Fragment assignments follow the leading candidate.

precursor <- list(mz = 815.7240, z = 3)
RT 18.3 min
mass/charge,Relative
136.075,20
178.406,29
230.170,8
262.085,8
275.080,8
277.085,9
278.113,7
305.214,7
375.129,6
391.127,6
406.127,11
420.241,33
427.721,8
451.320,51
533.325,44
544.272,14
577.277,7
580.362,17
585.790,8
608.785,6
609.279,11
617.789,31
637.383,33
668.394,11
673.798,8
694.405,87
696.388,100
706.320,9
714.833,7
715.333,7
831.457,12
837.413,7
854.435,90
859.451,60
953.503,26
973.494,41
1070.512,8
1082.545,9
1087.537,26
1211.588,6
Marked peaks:
Imm-Y	136.075
int. NM[Oxidation]	262.085
int. C[Carbamidomethyl]GG	275.080
int. M[Oxidation]E	277.085
int. YN	278.113
intact tag	305.214
int. NM[Oxidation]E	391.127
int. M[Oxidation]EE	406.127
b1	420.241
y5²⁺	427.721
y1	451.320
b2	533.325
y2	580.362
y3	637.383
a3	668.394
y4	694.405
b3	696.388
a4	831.457
y5-NH3	837.413
y5	854.435
b4	859.451
y6	953.503
b5	973.494
b6-NH3	1070.512
y7	1082.545
b6	1087.537
y8	1211.588
Best candidate: [TMTpro]-DIYYNNM[Oxidation]EEVC[Carbamidomethyl]GGEK[TMTpro] [99%]
Modified residues: a TMTpro tag on the N-terminus, oxidation on M7, carbamidomethylation on C11 and a TMTpro tag on K15 | Chemical formula: C92[13C]14H163N21[15N]4O36S2 | Error: +0.7 ppm | Explained intensity: 83% | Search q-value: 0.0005 | Protein match: Atlastin-3 (ATL3, Q6DD88) | Taxon: Homo sapiens | Order not fixed by the main ion series: none

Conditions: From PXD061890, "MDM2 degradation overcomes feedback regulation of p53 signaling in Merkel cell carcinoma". Organism(s): Homo sapiens. Peptides were produced with trypsin as the protease. Spectra were acquired by HCD fragmentation; the instrument was Orbitrap Fusion Lumos.